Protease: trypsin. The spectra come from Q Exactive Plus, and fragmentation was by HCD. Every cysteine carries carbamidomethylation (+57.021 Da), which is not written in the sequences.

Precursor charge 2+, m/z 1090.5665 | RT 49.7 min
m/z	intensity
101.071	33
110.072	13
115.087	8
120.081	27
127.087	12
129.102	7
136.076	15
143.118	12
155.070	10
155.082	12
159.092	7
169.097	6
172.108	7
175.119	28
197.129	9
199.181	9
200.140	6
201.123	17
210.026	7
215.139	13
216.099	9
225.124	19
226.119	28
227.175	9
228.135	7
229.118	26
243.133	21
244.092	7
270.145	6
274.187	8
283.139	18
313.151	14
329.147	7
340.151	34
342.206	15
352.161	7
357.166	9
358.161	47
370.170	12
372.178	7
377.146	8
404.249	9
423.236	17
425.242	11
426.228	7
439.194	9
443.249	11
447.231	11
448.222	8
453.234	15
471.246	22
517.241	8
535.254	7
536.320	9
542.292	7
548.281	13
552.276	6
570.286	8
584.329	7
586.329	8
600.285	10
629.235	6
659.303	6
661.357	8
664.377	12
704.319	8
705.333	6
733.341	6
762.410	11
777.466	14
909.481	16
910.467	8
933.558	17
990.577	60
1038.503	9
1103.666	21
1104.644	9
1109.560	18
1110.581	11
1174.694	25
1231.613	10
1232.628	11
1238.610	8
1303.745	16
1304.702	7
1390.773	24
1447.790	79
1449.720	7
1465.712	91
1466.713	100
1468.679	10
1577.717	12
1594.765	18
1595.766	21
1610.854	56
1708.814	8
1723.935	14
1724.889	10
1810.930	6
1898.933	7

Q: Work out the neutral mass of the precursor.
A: It is 2179.118 Da, since (m/z − 1.00728) × 2 gives that value.

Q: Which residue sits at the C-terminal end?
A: Arginine [R].

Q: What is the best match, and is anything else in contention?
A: GPQSSLYGSEAIGGVIQIFTR
Match confidence: confident, 99%

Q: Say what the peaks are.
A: 101.071 is Imm-Q, 120.081 is Imm-F, 127.087 is a2, 136.076 is Imm-Y, 155.082 is b2, 175.119 is y1, 228.135 is IGG internal, 283.139 is b3, 313.151 is PQS internal, 352.161 is b4-H2O, 370.170 is b4, 423.236 is y3, 439.194 is b5-H2O, 536.320 is y4, 542.292 is a6, 552.276 is b6-H2O, 570.286 is b6, 664.377 is y5, 733.341 is b7, 777.466 is y6, 933.558 is y8, 990.577 is y9, 1103.666 is y10, 1174.694 is y11, 1303.745 is y12, 1390.773 is y13, 1447.790 is y14, 1610.854 is y15, 1723.935 is y16

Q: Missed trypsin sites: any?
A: Zero missed sites.